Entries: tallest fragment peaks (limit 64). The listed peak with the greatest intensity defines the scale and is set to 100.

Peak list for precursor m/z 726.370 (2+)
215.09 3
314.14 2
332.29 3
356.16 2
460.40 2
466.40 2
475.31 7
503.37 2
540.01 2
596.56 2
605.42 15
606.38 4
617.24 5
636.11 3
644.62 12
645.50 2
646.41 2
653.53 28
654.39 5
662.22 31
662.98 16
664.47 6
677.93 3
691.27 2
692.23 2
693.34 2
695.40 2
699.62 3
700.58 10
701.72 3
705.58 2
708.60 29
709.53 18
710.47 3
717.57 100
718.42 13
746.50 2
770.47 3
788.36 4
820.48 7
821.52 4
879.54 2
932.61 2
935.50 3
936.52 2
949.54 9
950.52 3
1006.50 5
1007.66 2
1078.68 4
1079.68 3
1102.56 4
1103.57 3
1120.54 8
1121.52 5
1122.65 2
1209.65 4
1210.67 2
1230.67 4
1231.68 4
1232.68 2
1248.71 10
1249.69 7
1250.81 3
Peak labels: y3 at 332.29 | y4 at 460.40 | y6 at 664.47 | y7 at 820.48 | y8 at 949.54 | y9 at 1078.68 | y9++ at 540.01 | y10 at 1209.65 | y10++ at 605.42 | y11++ at 662.22 | b6 at 788.36 | b7 at 935.50 | b9 at 1120.54 | b10 at 1248.71 | y8-NH3 at 932.61 | b3-H2O at 356.16 | b6-H2O at 770.47 | b9-H2O at 1102.56 | b10-H2O at 1230.67 | b10-NH3 at 1231.68 | a2 at 215.09 | p-H2O++ at 717.57 | y7 13C at 821.52 | b7 13C at 936.52 | y8 13C at 950.52 | y9 13C at 1079.68 | b9 13C at 1121.52 | y10 13C at 1210.67 | b10-NH3 13C at 1232.68 | b10 13C at 1249.69
Peptide: EIMEERFGQKGK (very high, 99%)
Elemental formula: C62H102N18O20S
Theoretical neutral mass: 1450.7238 Da
Backbone bonds with an ion: 10 of 11
Protein: Methylcytosine dioxygenase TET2 (TET2, Q6N021)
Protein positions: 1162-1173
Stretches of unproven order: G11-K12

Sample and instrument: Cleaved with trypsin. Fragmentation: CID; instrument: LTQ Orbitrap Elite. MS2 resolution: low (0.5 m/z tolerance).